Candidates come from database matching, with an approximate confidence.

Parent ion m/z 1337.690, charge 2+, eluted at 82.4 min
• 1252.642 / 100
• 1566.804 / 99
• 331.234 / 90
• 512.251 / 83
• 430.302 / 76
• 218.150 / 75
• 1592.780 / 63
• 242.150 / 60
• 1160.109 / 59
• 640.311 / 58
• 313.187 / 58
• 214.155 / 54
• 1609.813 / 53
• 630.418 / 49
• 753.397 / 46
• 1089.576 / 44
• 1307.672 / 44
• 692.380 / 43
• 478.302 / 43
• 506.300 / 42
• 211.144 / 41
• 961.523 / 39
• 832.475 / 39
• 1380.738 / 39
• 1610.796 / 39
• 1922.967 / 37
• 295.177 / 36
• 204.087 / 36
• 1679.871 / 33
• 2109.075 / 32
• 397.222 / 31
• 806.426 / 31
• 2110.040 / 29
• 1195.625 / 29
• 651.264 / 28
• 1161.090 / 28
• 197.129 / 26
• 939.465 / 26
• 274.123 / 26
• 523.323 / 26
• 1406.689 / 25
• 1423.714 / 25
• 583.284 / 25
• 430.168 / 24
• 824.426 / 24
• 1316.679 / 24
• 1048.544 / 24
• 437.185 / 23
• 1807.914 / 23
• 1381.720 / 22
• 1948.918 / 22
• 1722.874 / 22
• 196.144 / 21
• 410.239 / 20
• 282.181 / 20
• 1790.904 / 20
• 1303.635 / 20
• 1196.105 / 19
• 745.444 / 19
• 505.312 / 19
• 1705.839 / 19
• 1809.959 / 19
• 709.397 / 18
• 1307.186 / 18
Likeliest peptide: QIAPIWDQLGEK[Carbamyl]YQESDSIVIAK
Certainty: strong, 85%
Also possible: none of these [very weak, 15%]
PTMs: carbamylation on K12
Elemental formula: C120H188N30O39
Cleavages seen: 17 of 22
Protein: Protein disulfide-isomerase (DPMN_032325, A0A9D4M3R1)
Protein positions: 398-420
Species: Dreissena polymorpha
Order not shown by the fragments: Q1-I2, G10-K12, S18-I19, A22-K23
Fragment matches:
• 1252.642 / 100 y11
• 1566.804 / 99 ?
• 331.234 / 90 y3
• 512.251 / 83 internal PIWD
• 430.302 / 76 y4
• 218.150 / 75 y2
• 1592.780 / 63 y14-NH3
• 242.150 / 60 b2
• 1160.109 / 59 ?
• 640.311 / 58 internal PIWDQ
• 313.187 / 58 b3
• 214.155 / 54 a2
• 1609.813 / 53 y14
• 630.418 / 49 y6
• 753.397 / 46 internal PIWDQL
• 1089.576 / 44 y10
• 1307.672 / 44 ?
• 692.380 / 43 b6-NH3
• 478.302 / 43 ?
• 506.300 / 42 b5-NH3
• 211.144 / 41 internal PI
• 961.523 / 39 y9
• 832.475 / 39 y8
• 1380.738 / 39 ?
• 1610.796 / 39 ?
• 1922.967 / 37 ?
• 295.177 / 36 b3-H2O
• 204.087 / 36 ?
• 1679.871 / 33 ?
• 2109.075 / 32 ?
• 397.222 / 31 internal PIW
• 806.426 / 31 b7-H2O
• 2110.040 / 29 ?
• 1195.625 / 29 ?
• 651.264 / 28 ?
• 1161.090 / 28 ?
• 197.129 / 26 ?
• 939.465 / 26 ?
• 274.123 / 26 ?
• 523.323 / 26 b5
• 1406.689 / 25 ?
• 1423.714 / 25 ?
• 583.284 / 25 ?
• 430.168 / 24 internal WDQ
• 824.426 / 24 b7
• 1316.679 / 24 ?
• 1048.544 / 24 b9-NH3
• 437.185 / 23 ?
• 1807.914 / 23 ?
• 1381.720 / 22 ?
• 1948.918 / 22 ?
• 1722.874 / 22 y15
• 196.144 / 21 ?
• 410.239 / 20 b4
• 282.181 / 20 internal IAP
• 1790.904 / 20 ?
• 1303.635 / 20 ?
• 1196.105 / 19 ?
• 745.444 / 19 y7
• 505.312 / 19 b5-H2O
• 1705.839 / 19 ?
• 1809.959 / 19 ?
• 709.397 / 18 b6
• 1307.186 / 18 ?

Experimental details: The sample was sourced from Dreissena polymorpha. Protease: trypsin. The instrument was Q Exactive.